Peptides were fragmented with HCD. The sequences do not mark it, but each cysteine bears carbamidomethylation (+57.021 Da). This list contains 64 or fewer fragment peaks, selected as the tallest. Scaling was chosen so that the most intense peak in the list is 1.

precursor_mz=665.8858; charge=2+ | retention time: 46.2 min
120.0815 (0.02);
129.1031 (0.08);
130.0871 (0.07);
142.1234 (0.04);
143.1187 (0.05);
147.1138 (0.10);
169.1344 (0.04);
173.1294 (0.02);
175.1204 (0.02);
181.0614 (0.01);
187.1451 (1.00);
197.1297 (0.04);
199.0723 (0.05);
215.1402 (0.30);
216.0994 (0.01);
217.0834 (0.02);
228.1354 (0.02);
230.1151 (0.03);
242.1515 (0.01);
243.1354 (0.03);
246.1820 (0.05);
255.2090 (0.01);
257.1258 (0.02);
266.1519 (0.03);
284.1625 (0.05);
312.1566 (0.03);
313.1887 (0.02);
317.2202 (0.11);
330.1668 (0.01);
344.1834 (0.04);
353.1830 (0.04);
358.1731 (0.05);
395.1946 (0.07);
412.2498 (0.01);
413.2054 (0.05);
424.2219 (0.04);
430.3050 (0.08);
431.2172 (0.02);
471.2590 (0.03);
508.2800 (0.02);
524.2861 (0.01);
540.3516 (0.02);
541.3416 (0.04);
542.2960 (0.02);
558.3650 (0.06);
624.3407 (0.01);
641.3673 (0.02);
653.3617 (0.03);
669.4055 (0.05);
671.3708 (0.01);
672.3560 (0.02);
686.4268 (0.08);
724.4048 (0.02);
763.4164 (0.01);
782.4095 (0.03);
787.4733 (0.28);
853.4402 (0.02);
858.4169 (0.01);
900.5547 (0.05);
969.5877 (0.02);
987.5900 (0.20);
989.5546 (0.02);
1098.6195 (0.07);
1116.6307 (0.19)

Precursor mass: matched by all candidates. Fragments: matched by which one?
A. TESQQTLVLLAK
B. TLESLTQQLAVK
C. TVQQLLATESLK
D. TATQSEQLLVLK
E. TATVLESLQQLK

B fits best. Matches among the b and y ions: 1 for A, 13 for B, 1 for C, 1 for D and 1 for E.

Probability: 99%
Peak annotations:
  129.10 y_1-H2O
  130.09 y_1-NH3
  147.11 y_1
  187.15 a_2
  197.13 b_2-H2O
  199.07 internal-ES-H2O
  215.14 b_2
  217.08 internal-ES
  230.12 internal-TQ
  242.15 internal-QL
  243.14 internal-LE
  246.18 y_2
  257.13 internal-QQ
  312.16 internal-LES-H2O
  313.19 internal-QLA
  317.22 y_3
  330.17 internal-LES
  344.18 b_3
  358.17 internal-TQQ
  413.21 b_4-H2O
  430.31 y_4
  431.22 b_4
  471.26 internal-LTQQ
  541.34 y_5-NH3
  558.37 y_5
  686.43 y_6
  787.47 y_7
  900.55 y_8
  969.59 y_9-H2O
  987.59 y_9
  1098.62 y_10-H2O
  1116.63 y_10